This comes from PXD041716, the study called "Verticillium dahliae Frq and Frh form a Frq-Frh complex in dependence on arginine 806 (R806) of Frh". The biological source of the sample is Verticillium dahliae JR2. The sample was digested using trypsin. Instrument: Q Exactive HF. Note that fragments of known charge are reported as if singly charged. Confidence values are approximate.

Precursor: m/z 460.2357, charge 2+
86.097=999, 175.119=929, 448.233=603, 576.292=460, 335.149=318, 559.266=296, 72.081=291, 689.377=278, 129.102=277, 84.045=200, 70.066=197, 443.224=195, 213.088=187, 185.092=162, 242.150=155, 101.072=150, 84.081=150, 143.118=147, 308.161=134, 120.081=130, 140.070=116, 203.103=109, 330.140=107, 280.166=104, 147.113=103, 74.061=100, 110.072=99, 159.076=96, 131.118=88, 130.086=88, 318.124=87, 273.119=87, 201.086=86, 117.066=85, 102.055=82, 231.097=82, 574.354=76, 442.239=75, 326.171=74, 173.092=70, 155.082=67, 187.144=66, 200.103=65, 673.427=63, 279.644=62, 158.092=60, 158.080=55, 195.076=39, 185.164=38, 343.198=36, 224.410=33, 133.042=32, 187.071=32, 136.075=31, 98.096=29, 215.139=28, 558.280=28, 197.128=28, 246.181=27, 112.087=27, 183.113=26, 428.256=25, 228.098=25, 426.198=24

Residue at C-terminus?
Arginine, i.e. R.

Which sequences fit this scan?
ETLQLC[Carbamidomethyl]R
Posterior probability: 99%

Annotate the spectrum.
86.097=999 immonium L/I, 175.119=929 y1, 448.233=603 y3, 576.292=460 y4, 335.149=318 y2, 559.266=296 y4-NH3, 72.081=291 n/a, 689.377=278 y5, 129.102=277 n/a, 84.045=200 immonium E-H2O, 70.066=197 n/a, 443.224=195 n/a, 213.088=187 b2-H2O, 185.092=162 n/a, 242.150=155 internal-LQ, 101.072=150 immonium Q, 84.081=150 n/a, 143.118=147 n/a, 308.161=134 n/a, 120.081=130 n/a, 140.070=116 n/a, 203.103=109 a2, 330.140=107 n/a, 280.166=104 n/a, 147.113=103 n/a, 74.061=100 immonium T, 110.072=99 n/a, 159.076=96 n/a, 131.118=88 n/a, 130.086=88 n/a, 318.124=87 y2-NH3, 273.119=87 n/a, 201.086=86 n/a, 117.066=85 n/a, 102.055=82 a1, 231.097=82 b2, 574.354=76 n/a, 442.239=75 n/a, 326.171=74 b3-H2O, 173.092=70 n/a, 155.082=67 n/a, 187.144=66 internal-TL-CO, 200.103=65 n/a, 673.427=63 n/a, 279.644=62 n/a, 158.092=60 y1-NH3, 158.080=55 n/a, 195.076=39 n/a, 185.164=38 n/a, 343.198=36 internal-TLQ, 224.410=33 n/a, 133.042=32 immonium C(cam), 187.071=32 n/a, 136.075=31 n/a, 98.096=29 n/a, 215.139=28 internal-TL, 558.280=28 y4-H2O, 197.128=28 internal-TL-H2O, 246.181=27 n/a, 112.087=27 immonium R-NH3, 183.113=26 n/a, 428.256=25 n/a, 228.098=25 n/a, 426.198=24 n/a

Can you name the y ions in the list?
y1, y2, y3, y4 and y5.